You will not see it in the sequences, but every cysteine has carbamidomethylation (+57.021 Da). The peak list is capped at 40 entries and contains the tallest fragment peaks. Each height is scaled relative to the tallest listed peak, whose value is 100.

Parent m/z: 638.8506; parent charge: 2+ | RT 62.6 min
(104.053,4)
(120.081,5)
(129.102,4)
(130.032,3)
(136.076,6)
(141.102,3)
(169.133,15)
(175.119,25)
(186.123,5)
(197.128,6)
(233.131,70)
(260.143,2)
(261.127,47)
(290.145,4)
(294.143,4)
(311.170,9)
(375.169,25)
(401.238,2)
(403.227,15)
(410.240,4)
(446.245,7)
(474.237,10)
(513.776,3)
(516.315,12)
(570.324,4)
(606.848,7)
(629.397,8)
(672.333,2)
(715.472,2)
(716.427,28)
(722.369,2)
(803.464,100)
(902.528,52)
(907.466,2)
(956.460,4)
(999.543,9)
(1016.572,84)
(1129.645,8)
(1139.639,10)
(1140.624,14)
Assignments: imm. M at 104.053, y1 at 175.119, b2-CH4SO at 197.128, a2 at 233.131, b2 at 261.127, y2 at 290.145, b3-CH4SO at 311.170, b3 at 375.169, int(SSLI) at 401.238, y3 at 403.227, b4-CH4SO at 410.240, a4 at 446.245, b4 at 474.237, y4 at 516.315, p-CH4SO²⁺ at 606.848, y5 at 629.397, y6 at 716.427, y7 at 803.464, y8 at 902.528, y9-NH3 at 999.543, y9 at 1016.572, y10 at 1129.645
What it could be:
#1 M[+15.9949]LNVSSLIIDR, high, 99%
Mods: oxidation on M1
Calculated monoisotopic mass: 1275.6857 Da
Explained intensity: 86%
Bonds covered: 10 of 10
Organism: Sordaria macrospora
Residues the ladder does not order: none

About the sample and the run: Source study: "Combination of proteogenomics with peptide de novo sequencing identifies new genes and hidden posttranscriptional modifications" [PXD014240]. Organism: Sordaria macrospora. Recorded for this sample: strain: R19027 (wild type); genotype: wild type; genome: PRJNA391581; material: mycelium; time: 7 days; medium: BMM liquid medium; method: trypsin digestion, pH 8. Protein cleavage by trypsin.